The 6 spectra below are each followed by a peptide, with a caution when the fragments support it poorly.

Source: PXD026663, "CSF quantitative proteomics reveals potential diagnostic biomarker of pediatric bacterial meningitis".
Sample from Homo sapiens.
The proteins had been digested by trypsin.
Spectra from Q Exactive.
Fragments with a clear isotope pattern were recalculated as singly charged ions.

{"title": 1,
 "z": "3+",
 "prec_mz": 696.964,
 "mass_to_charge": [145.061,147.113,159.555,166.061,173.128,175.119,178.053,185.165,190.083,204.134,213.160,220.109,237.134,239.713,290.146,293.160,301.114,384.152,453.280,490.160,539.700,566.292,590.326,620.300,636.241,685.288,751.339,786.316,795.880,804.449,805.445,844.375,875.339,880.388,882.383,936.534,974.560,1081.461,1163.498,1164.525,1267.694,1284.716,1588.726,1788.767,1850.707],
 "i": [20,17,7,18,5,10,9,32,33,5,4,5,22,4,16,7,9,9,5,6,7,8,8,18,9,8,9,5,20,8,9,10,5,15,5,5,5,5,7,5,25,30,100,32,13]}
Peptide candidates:
- GDQTVSDNELQEMSNQGSK with a sodium ion in place of a proton (+21.982 Da) (unlocalised) (confidence 40%)
- something else (confidence 60%)
Observed mass: 2087.870 Da
Annotated peaks: 147.113 (y1), 620.300 (y6), 751.339 (y7), 880.388 (y8), 844.375 (y15^2+), 1788.767 (y16), 301.114 (b3), 786.316 (y14-NH3^2+), 384.152 (b4-H2O), 145.061 (a2)

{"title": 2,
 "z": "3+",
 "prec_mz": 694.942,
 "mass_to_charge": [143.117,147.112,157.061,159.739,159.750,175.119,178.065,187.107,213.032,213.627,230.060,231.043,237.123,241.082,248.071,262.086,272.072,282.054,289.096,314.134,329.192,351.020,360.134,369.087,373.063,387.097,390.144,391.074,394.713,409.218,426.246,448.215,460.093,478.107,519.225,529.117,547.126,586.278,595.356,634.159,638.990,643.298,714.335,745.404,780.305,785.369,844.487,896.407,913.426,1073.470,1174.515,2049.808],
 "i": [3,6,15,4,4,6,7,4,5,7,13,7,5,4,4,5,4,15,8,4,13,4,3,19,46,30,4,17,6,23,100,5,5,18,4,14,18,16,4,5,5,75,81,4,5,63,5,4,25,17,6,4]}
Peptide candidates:
- C[Pyro-carbamidomethyl]SC[Carbamidomethyl]SSSSGLTC[Carbamidomethyl]QAAGC[Carbamidomethyl]PPGR (confidence 75%)
- something else (confidence 25%)
Observed mass: 2081.804 Da
Annotated peaks: 175.119 (y1), 329.192 (y3), 426.246 (y4), 213.627 (y4^2+), 586.278 (y5), 643.298 (y6), 714.335 (y7), 785.369 (y8), 913.426 (y9), 1073.470 (y10), 1174.515 (y11), 231.043 (b2), 391.074 (b3), 478.107 (b4), 409.218 (y4-NH3), 896.407 (y9-NH3), 213.032 (b2-H2O), 373.063 (b3-H2O), 460.093 (b4-H2O), 547.126 (b5-H2O), 634.159 (b6-H2O), 230.060 (internal-SC[Carbamidomethyl]-H2O), 248.071 (internal-SC[Carbamidomethyl]), 262.086 (internal-TC[Carbamidomethyl]), 289.096 (internal-C[Carbamidomethyl]Q), 360.134 (internal-C[Carbamidomethyl]QA), 390.144 (internal-TC[Carbamidomethyl]Q)

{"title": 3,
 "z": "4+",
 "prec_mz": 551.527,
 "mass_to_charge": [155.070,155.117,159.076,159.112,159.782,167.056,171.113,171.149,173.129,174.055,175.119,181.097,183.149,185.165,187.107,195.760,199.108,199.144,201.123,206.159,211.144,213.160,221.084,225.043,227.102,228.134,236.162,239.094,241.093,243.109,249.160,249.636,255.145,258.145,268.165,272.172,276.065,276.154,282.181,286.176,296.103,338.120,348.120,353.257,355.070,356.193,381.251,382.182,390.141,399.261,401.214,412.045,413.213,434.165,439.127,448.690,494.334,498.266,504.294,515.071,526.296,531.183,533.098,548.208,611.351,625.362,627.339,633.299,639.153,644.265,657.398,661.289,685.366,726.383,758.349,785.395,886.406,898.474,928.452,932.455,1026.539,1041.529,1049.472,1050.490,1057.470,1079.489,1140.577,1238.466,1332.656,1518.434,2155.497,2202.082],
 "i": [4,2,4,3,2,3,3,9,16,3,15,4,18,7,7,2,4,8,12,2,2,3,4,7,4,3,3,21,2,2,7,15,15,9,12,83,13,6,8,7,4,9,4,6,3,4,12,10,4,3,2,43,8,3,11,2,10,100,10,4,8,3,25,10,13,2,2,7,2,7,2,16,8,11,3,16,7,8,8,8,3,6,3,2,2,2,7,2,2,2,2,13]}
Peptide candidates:
- SAGW[Dioxidation]NIPIGLLYC[Carbamidomethyl]DLPEPR (confidence 85%)
- something else (confidence 15%)
Elemental formula: C99H151N25O30S; Calculated mass: 2202.0779 Da; Observed mass: 2202.079 Da
Annotated peaks: 175.119 (y1), 272.172 (y2), 401.214 (y3), 498.266 (y4), 249.636 (y4^2+), 611.351 (y5), 726.383 (y6), 886.406 (y7), 1049.472 (y8), 1332.656 (y11), 159.076 (b2), 434.165 (b4), 548.208 (b5), 661.289 (b6), 758.349 (b7), 928.452 (b9), 1041.529 (b10), 255.145 (y2-NH3), 531.183 (b5-NH3), 644.265 (b6-NH3), 633.299 (a6), 171.113 (internal-IG), 183.149 (internal-IP-CO), 199.108 (internal-PE-CO), 211.144 (internal-IP), 227.102 (internal-PE), 228.134 (internal-NI), 268.165 (internal-PIG), 276.065 (internal-C[Carbamidomethyl]D), 381.251 (internal-IPIG), 390.141 (internal-GW[Dioxidation]N), 439.127 (internal-YC[Carbamidomethyl]D), 494.334 (internal-PIGLL), 657.398 (internal-PIGLLY)

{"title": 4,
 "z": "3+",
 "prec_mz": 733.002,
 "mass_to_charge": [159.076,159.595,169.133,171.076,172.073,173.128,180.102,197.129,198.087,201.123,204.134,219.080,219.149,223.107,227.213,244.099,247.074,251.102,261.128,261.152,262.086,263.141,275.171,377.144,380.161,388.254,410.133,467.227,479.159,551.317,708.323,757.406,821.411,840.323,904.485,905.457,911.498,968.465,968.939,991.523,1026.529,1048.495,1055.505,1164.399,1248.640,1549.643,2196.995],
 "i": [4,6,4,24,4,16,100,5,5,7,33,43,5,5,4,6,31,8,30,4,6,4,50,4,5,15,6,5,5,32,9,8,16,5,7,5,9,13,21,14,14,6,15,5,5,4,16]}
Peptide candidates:
- IM[Oxidation]NGEADAMSLDGGFVYIAGK + a sodium ion in place of a proton (+21.982 Da) (site open) (confidence 40%)
- something else (confidence 60%)
Observed mass: 2195.984 Da
Annotated peaks: 204.134 (y2), 275.171 (y3), 388.254 (y4), 551.317 (y5), 911.498 (y9), 1048.495 (y10), 1248.640 (y12), 968.939 (y19^2+), 261.128 (b2), 197.129 (b2-CH4SO), 2196.995 (prec), 467.227 (internal-GFVY)

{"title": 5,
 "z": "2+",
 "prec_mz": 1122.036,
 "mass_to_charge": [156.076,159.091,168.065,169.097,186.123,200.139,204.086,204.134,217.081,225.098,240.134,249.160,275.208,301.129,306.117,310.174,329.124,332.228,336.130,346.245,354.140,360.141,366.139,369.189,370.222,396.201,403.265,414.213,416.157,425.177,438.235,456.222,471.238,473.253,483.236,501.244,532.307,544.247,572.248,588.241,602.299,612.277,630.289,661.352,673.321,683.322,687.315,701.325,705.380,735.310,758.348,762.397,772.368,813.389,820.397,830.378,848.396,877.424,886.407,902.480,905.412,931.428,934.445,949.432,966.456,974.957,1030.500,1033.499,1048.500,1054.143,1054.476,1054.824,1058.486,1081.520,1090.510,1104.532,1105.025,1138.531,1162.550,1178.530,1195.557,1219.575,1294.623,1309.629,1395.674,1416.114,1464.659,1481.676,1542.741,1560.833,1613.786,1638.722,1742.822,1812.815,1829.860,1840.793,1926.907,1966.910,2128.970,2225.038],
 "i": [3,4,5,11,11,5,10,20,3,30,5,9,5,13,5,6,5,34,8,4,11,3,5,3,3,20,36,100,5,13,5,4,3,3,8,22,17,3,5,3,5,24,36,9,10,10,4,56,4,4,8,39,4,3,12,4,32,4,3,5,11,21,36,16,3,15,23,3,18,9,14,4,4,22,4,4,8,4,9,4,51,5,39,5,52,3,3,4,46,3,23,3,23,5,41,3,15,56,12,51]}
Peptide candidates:
- LYHSEAFTVNFGDTEEAKK[Carbamidomethyl] (confidence 75%)
- something else (confidence 25%)
Observed mass: 2242.057 Da
Annotated peaks: 204.134 (y1), 332.228 (y2), 403.265 (y3), 532.307 (y4), 661.352 (y5), 762.397 (y6), 877.424 (y7), 934.445 (y8), 1081.520 (y9), 1195.557 (y10), 1294.623 (y11), 1395.674 (y12), 1542.741 (y13), 1613.786 (y14), 1742.822 (y15), 1829.860 (y16), 1966.910 (y17), 414.213 (b3), 501.244 (b4), 630.289 (b5), 701.325 (b6), 848.396 (b7), 949.432 (b8), 1048.500 (b9), 1162.550 (b10), 1309.629 (b11), 1481.676 (b13), 1840.793 (b16), 186.123 (y1-H2O), 1178.530 (y10-NH3), 1812.815 (y16-NH3), 974.957 (y17-H2O^2+), 396.201 (b3-H2O), 483.236 (b4-H2O), 612.277 (b5-H2O), 683.322 (b6-H2O), 830.378 (b7-H2O), 931.428 (b8-H2O), 1030.500 (b9-H2O), 1464.659 (b13-NH3), 249.160 (a2), 473.253 (a4), 820.397 (a7), 200.139 (internal-AK), 217.081 (internal-SE), 225.098 (internal-HS), 301.129 (internal-YH), 336.130 (internal-HSE-H2O), 354.140 (internal-HSE), 360.141 (internal-TEE), 425.177 (internal-HSEA)

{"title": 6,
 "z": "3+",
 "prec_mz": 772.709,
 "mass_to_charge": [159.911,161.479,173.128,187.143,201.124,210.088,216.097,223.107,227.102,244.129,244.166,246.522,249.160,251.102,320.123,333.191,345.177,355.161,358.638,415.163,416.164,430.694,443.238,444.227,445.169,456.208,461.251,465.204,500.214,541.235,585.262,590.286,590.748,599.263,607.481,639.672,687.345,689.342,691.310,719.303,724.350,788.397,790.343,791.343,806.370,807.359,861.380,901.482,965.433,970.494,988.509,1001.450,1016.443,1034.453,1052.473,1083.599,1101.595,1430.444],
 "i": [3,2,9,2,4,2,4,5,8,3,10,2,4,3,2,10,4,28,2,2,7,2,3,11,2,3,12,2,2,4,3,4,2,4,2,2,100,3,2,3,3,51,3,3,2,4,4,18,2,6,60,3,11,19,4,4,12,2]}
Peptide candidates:
- QSNN[Deamidated]KYAASSYLSLTPEQWK (confidence 55%)
- QSN[Deamidated]NKYAASSYLSLTPEQWK (confidence 40%)
The peaks do not settle the modification site.
Observed mass: 2315.105 Da
Annotated peaks (top candidate): 333.191 (y2), 461.251 (y3), 590.286 (y4), 687.345 (y5), 788.397 (y6), 901.482 (y7), 988.509 (y8), 1101.595 (y9), 216.097 (b2), 445.169 (b4), 807.359 (b7), 965.433 (b9), 1052.473 (b10), 443.238 (y3-H2O), 444.227 (y3-NH3), 970.494 (y8-H2O), 1083.599 (y9-H2O), 719.303 (b6-NH3), 790.343 (b7-NH3), 861.380 (b8-NH3), 430.694 (b8-H2O^2+), 1034.453 (b10-H2O), 599.263 (b11-H2O^2+), 173.128 (internal-LS-CO), 201.124 (internal-LS), 223.107 (internal-SY-CO), 227.102 (internal-PE), 244.129 (internal-N[Deamidated]K), 251.102 (internal-SY), 355.161 (internal-PEQ), 456.208 (internal-TPEQ)